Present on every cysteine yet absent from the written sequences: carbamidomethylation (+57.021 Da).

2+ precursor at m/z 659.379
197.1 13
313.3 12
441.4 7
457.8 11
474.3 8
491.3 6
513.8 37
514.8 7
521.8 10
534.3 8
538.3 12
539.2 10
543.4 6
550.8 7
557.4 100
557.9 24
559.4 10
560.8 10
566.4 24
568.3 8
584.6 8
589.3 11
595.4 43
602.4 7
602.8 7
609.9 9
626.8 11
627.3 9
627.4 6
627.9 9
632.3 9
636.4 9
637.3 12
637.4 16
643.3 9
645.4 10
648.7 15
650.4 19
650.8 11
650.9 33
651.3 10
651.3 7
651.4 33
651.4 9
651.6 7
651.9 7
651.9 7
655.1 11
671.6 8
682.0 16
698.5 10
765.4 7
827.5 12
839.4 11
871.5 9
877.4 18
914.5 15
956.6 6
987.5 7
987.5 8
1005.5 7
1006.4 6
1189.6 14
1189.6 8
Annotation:
ion	m/z
y4+	491.3
y7+ +EKE	877.4
y8+ +K	1005.5
y10+ +AL	1189.6
y10++	595.4
b3+ +KAL	313.3
b4+ +K	441.4
b6+ +EK	698.5
b7+ +E	827.5
b9++ +KA	513.8
b10++ +S	557.4
y4-NH3+	474.3
y5-H2O+	602.4
y8-H2O+	987.5
y9-H2O++	550.8
precursor-H2O++	650.4
Sequences that fit:
1. KALKEKEKASW (prob. 0.99)
Chemical formula: C60H100N16O17
Theoretical neutral mass: 1316.7452 Da
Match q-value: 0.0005
Species: Homo sapiens
Cleavage: one end was not made by the enzyme

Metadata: Biological source: Homo sapiens. Conditions of this sample: material: neural retina; clinical group: healthy (no visual impairment). The sample was digested using chymotrypsin. Measurements were performed with timsTOF Pro 2 as the instrument. Fragment m/z values are accurate only to about 0.5.